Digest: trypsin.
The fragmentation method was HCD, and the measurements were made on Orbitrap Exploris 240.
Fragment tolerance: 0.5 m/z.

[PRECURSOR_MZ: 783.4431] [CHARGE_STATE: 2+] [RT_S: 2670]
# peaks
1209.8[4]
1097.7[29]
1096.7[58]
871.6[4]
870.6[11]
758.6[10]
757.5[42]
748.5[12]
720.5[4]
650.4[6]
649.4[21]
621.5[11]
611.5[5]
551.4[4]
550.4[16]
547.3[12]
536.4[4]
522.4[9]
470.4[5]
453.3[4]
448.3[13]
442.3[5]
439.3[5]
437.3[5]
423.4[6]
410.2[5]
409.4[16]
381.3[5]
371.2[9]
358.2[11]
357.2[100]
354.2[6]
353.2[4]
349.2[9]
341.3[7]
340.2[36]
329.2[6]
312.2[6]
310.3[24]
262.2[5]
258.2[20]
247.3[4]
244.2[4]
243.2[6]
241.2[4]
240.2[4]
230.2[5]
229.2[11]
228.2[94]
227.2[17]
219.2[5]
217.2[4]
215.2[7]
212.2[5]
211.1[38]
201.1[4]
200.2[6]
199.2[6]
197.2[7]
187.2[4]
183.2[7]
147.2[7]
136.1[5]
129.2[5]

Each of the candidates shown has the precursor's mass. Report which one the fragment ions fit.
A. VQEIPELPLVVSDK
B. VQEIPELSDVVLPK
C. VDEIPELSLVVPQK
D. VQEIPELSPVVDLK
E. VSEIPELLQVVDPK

A, sequence VQEIPELPLVVSDK. Matched b and y ions: 12 for A, 9 for B, 4 for C, 8 for D and 3 for E.

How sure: near certain
Peak identities: y1-H2O (129.2), y1 (147.2), b2-NH3 (211.1), b2 (228.2), y2 (262.2), a3 (329.2), b3-NH3 (340.2), y3 (349.2), b3 (357.2), b3 13C (358.2), a4 (442.3), y4 (448.3), b4-NH3 (453.3), b4 (470.4), y5 (547.3), b5-NH3 (550.4), b5-NH3 13C (551.4), y7 (757.5), y7 13C (758.6), y8 (870.6), y8 13C (871.6), y10 (1096.7), y10 13C (1097.7), y11 (1209.8)